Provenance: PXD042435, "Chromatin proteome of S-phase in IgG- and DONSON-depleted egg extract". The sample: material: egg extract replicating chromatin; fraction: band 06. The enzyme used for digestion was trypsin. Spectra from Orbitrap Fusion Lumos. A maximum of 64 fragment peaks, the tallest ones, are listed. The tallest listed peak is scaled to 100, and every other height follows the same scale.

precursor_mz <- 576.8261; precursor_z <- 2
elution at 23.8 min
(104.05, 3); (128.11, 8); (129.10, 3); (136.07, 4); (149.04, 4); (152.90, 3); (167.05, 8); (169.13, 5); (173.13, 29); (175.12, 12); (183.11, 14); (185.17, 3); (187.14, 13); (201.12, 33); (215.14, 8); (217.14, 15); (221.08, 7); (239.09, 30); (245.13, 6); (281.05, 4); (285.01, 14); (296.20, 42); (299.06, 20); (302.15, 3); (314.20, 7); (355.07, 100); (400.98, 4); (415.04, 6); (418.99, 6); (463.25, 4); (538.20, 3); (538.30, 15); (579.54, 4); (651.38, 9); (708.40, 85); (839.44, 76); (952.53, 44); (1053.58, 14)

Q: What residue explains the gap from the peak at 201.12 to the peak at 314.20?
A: The gap amounts to 113.08; the matching residue is leucine or isoleucine (L/I) at residue mass 113.08.

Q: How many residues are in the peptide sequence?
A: Length: 10 residues.

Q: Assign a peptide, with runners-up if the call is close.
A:
1) VTIMGIYSIR: 0.99

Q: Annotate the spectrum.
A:
- 104.05: Imm-M
- 136.07: Imm-Y
- 173.13: a2
- 175.12: y1
- 183.11: b2-18
- 187.14: int TI-28
- 201.12: b2
- 215.14: int TI
- 217.14: int IM-28
- 245.13: int IM
- 296.20: b3-18
- 302.15: int IMG
- 314.20: b3
- 538.30: y4
- 651.38: y5
- 708.40: y6
- 839.44: y7
- 952.53: y8
- 1053.58: y9

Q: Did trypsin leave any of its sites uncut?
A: No.

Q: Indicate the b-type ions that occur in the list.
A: b2 and b3.

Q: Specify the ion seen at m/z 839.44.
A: The annotation at m/z 839.44 is y7, which stands for the last 7 residues (MGIYSIR), charge 1+.

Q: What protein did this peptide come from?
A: DNA replication licensing factor mcm5-A (mcm5-a, P55862), residues 264 to 273.